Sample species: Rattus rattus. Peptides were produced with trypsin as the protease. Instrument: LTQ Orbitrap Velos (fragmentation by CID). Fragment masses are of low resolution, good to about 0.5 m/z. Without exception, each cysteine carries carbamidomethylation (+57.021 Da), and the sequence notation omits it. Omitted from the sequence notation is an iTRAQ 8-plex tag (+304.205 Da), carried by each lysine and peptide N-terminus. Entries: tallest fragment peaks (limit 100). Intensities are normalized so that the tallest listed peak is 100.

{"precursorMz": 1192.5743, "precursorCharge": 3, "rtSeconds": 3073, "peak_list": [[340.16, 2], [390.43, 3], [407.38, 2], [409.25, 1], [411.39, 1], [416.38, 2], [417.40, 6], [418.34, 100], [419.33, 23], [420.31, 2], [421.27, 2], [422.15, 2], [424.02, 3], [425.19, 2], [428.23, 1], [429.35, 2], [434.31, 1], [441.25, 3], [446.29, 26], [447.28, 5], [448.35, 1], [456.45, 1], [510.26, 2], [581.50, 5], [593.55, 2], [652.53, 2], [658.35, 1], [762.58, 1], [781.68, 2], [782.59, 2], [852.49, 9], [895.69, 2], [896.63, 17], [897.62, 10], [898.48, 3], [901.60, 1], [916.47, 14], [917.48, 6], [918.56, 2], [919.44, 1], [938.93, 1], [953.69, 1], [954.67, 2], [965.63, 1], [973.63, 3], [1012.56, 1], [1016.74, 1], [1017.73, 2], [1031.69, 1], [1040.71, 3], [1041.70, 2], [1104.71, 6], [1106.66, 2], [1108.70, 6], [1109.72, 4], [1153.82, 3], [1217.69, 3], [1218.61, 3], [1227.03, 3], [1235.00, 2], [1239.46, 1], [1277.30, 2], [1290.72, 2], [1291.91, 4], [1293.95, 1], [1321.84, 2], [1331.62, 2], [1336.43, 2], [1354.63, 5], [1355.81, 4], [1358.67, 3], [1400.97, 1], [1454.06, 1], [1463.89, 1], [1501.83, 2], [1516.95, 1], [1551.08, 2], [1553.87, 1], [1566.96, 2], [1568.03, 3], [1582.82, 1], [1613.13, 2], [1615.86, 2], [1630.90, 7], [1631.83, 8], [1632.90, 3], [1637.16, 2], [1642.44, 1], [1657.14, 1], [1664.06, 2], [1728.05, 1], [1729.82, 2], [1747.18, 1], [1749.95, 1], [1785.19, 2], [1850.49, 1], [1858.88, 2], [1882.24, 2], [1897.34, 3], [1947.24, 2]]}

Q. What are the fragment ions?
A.
390.43 a1
418.34 b1
419.33 b1 13C
510.26 y4
581.50 b2
652.53 b3
896.63 b5 or y17^2+
916.47 y8
917.48 y8 13C
973.63 y19^2+
1104.71 y10
1108.70 b7
1109.72 b7 13C
1217.69 y11
1235.00 y23^2+
1354.63 y12
1355.81 y12 13C
1630.90 b11
1631.83 b11 13C

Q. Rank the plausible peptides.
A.
1. IYAEDPDNNFM(+15.99)PGAGPLVHLSTPPPDM(+15.99)STR (prob. 99%)

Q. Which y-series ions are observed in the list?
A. y4, y8, y10, y11, y12, y19 and y23.

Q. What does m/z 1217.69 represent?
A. m/z 1217.69 corresponds to y11, i.e. the last 11 residues (LSTPPPDMSTR), charge 1+.